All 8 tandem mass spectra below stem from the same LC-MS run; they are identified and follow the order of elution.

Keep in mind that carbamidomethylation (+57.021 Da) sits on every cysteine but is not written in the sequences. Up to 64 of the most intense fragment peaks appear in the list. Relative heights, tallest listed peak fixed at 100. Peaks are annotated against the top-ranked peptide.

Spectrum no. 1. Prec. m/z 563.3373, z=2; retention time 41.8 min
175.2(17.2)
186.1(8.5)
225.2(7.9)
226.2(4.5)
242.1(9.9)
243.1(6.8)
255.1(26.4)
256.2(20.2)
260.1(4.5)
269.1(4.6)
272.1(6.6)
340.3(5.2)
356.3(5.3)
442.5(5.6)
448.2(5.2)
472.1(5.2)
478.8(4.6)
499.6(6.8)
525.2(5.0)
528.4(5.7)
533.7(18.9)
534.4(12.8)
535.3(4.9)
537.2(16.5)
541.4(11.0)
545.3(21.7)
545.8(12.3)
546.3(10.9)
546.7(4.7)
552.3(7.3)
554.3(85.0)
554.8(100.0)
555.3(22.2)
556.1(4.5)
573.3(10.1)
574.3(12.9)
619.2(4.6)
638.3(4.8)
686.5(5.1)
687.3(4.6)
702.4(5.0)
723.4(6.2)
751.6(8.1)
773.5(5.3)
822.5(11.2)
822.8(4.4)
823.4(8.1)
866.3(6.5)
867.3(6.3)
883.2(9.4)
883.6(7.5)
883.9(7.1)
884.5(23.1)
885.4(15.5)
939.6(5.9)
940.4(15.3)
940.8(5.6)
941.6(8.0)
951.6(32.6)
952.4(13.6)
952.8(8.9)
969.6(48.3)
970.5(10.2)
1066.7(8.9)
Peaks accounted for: 175.2 y1, 525.2 b5, 554.8 precursor-H2O++, 638.3 b6, 702.4 y6, 751.6 b7, 773.5 y7, 822.5 b8, 951.6 b9, 952.4 b9 13C, 969.6 y9, 970.5 y9 13C
Putative peptide: RPVATILAER [99%]

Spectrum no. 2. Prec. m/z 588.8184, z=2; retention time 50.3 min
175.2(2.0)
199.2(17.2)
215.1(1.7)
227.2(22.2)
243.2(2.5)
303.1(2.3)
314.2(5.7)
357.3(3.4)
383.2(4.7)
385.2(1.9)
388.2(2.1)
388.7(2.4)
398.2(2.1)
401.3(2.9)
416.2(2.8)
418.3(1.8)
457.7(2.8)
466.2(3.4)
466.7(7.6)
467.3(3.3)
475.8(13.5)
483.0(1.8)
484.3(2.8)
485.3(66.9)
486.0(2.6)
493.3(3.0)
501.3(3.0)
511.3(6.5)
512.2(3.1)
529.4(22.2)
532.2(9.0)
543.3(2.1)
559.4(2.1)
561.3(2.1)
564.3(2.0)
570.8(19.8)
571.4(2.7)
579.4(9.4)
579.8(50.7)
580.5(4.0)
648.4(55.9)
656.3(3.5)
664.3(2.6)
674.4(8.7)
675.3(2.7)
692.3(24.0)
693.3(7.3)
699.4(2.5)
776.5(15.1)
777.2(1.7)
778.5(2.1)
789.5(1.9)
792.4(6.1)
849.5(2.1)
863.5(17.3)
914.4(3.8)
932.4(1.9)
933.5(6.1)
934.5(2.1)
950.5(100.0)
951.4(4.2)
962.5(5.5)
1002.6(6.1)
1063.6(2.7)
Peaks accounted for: 175.2 y1, 199.2 a2, 227.2 b2, 314.2 b3, 383.2 b4-H2O, 388.2 y3, 401.3 b4, 475.8 y8++, 485.3 y4, 501.3 a5, 511.3 b5-H2O, 529.4 b5, 532.2 y9++, 579.8 precursor-H2O++, 648.4 y5, 674.4 b6-H2O, 692.3 b6, 693.3 b6 13C, 776.5 y6, 789.5 b7, 863.5 y7, 933.5 y8-NH3, 934.5 y8-NH3 13C, 950.5 y8, 951.4 y8 13C, 1002.6 b9, 1063.6 y9
Putative peptide: ILSSQYPNVR [99%]

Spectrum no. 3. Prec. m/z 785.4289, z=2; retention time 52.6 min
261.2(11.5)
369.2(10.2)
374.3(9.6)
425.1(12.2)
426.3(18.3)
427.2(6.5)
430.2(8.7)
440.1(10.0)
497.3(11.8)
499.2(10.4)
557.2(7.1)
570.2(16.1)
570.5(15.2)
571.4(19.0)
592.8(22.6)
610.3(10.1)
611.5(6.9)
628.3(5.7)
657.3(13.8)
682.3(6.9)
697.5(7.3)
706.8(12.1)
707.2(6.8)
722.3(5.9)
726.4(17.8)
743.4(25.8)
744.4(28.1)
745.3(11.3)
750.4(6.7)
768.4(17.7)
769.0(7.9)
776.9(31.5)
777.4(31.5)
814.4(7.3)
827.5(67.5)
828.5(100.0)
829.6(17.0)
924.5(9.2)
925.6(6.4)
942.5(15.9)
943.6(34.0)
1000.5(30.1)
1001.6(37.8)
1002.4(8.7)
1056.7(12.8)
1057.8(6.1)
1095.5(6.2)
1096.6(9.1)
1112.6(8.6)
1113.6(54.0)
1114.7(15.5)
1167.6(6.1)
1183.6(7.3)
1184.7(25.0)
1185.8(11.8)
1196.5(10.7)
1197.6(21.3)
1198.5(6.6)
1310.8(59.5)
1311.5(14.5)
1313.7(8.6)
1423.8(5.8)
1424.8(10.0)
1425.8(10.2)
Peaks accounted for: 261.2 y2, 369.2 b4-H2O, 374.3 y3, 430.2 a5, 497.3 b6-H2O, 570.5 y5, 610.3 b7-H2O, 628.3 b7, 657.3 y12++, 697.5 y13-H2O++, 726.4 y6, 743.4 b8, 827.5 y7, 924.5 y8-H2O, 942.5 y8, 1000.5 b10, 1095.5 y10-NH3, 1112.6 y10, 1183.6 y11, 1196.5 b12, 1423.8 b14
Putative peptide: ASVEAGLDTRPVINK [99%]

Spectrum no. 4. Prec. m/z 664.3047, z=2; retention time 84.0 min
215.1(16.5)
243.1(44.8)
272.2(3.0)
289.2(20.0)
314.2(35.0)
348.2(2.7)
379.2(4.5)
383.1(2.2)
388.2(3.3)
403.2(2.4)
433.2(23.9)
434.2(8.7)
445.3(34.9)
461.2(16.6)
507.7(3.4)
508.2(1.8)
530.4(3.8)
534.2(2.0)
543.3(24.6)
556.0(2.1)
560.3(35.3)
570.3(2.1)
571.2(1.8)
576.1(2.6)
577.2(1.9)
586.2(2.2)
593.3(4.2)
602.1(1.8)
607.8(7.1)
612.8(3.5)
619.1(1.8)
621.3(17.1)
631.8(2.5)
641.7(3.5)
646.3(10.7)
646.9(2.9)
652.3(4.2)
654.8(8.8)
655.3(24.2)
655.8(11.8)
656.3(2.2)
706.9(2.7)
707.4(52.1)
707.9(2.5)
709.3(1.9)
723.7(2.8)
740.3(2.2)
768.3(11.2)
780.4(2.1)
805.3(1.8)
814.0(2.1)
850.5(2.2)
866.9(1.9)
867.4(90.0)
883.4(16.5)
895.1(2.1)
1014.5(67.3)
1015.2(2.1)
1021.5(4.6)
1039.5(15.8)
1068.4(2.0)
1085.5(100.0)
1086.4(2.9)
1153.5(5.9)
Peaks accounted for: 215.1 a2, 243.1 b2, 272.2 y2-NH3, 289.2 y2, 314.2 b3, 388.2 y3, 433.2 a4, 445.3 y4, 461.2 b4, 507.7 y8++, 543.3 y5-NH3 or y9++, 560.3 y5, 593.3 a5, 607.8 y10++, 621.3 b5, 655.3 precursor-H2O++, 707.4 y6, 740.3 a6, 768.3 b6, 867.4 y7, 883.4 b7, 1014.5 y8, 1021.5 b9-H2O, 1039.5 b9, 1068.4 y9-NH3, 1085.5 y9, 1086.4 y9 13C, 1153.5 b10
Putative peptide: LEAFCFDGVNR [99%]

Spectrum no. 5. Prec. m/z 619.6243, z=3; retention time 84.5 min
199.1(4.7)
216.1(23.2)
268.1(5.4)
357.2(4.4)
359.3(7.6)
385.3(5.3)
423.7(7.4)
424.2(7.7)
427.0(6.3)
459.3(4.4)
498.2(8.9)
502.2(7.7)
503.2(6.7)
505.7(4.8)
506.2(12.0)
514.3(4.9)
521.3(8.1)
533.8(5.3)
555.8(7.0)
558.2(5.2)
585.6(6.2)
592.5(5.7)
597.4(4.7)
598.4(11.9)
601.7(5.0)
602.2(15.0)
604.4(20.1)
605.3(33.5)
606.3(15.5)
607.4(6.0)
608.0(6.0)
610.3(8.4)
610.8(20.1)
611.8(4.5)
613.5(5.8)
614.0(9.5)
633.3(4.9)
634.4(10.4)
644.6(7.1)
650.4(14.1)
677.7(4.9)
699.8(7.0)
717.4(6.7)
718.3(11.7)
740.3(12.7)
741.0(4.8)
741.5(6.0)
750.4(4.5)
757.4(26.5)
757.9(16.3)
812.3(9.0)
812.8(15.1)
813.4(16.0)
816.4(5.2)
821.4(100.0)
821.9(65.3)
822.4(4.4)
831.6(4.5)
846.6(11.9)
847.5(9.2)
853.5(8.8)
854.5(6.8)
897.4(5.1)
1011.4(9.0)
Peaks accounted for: 199.1 b2-NH3, 216.1 b2, 359.3 y3, 459.3 b4, 558.2 b5, 614.0 precursor-H2O+++, 650.4 y11++, 699.8 y12++, 740.3 b7-H2O, 757.4 y13++, 812.3 y14-H2O++, 821.4 y14++
Putative peptide: SQQDVEAMEHEVDVLK [90%]

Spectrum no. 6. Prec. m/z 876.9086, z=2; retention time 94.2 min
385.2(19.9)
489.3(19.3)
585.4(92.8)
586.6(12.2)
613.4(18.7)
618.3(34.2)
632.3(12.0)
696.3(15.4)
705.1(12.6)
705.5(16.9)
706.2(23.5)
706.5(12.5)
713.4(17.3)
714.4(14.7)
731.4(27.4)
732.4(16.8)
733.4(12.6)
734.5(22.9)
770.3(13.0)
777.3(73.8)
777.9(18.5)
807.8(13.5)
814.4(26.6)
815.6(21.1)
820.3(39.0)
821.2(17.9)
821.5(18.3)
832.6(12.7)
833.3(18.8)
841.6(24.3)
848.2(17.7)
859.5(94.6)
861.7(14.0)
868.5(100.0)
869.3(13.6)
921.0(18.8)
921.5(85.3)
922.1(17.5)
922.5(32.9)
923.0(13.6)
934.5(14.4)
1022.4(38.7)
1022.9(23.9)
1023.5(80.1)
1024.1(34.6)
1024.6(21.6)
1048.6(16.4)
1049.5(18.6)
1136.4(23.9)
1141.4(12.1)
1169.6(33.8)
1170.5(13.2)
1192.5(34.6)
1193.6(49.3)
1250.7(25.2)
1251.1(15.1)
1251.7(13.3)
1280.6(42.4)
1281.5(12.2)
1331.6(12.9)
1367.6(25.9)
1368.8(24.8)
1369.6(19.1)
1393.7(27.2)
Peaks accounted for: 489.3 y3, 618.3 y4 or b6, 713.4 b7-H2O, 731.4 b7, 732.4 b7 13C, 777.3 y13++, 814.4 b8-H2O, 820.3 y6, 821.2 y6 13C, 832.6 b8, 921.5 y7, 1022.4 y8, 1048.6 b10, 1192.5 y10
Putative peptide: SIWSSGLTTDSEQWR [99%]

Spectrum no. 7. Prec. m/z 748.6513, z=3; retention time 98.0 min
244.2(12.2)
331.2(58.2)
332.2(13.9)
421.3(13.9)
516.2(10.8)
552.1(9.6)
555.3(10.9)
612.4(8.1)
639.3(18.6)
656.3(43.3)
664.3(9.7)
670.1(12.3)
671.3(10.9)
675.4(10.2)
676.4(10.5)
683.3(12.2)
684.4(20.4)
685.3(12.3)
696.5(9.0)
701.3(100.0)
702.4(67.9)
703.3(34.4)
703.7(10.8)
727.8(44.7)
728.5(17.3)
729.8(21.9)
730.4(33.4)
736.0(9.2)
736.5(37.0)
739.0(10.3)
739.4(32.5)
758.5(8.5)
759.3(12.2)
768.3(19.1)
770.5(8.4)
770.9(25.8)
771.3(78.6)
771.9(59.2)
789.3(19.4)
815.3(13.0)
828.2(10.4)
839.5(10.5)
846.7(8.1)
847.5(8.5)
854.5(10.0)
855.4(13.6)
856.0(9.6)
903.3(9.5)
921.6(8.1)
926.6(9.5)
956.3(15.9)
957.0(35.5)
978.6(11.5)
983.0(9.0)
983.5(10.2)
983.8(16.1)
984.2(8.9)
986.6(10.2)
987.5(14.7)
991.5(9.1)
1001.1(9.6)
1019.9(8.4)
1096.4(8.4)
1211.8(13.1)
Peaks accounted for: 244.2 b3, 421.3 y3, 552.1 y4, 639.3 y5, 729.8 b16-H2O++, 739.0 b16++, 768.3 y6, 771.3 y14++, 839.5 y7, 846.7 b18++, 926.6 y8, 1001.1 y19++
Putative peptide: AATTGDADPSDAMNSAESMFVR [90%]

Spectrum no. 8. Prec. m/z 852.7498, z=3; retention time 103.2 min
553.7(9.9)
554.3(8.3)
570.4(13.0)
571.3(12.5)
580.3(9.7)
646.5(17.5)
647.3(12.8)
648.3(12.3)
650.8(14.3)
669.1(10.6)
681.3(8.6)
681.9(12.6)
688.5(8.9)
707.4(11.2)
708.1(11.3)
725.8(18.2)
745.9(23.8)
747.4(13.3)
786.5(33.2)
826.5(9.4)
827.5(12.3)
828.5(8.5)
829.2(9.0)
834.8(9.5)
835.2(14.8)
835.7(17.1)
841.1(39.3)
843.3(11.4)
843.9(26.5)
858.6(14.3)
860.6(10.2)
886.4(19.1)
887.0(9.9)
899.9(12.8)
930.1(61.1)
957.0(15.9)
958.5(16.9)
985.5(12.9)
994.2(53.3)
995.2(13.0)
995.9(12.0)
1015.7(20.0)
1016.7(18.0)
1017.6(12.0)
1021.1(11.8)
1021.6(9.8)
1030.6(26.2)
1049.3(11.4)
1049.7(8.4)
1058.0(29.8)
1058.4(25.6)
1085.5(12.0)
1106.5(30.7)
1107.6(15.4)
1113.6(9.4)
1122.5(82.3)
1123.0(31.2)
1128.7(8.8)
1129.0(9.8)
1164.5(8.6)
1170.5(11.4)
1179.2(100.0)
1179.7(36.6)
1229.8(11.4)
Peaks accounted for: 570.4 b5, 681.3 b6-NH3, 707.4 y12++, 786.5 y21+++, 886.4 y16++, 930.1 y17++, 994.2 y18++, 1058.0 y19++, 1122.5 y20++, 1179.2 y21++
Putative peptide: AQIEQQSGSITSLYESMKDLEAK [90%]

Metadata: Sampled organism(s): Prymnesium parvum. Sample conditions: strain: 12B1; material: lyophilized cell pellet; extract: tryptic peptides (urea/SDS lysate). Proteolysis was carried out with trypsin. Precursors were fragmented using CID; instrument: Orbitrap Fusion. Low-resolution MS/MS; allow 0.5 m/z on fragment masses.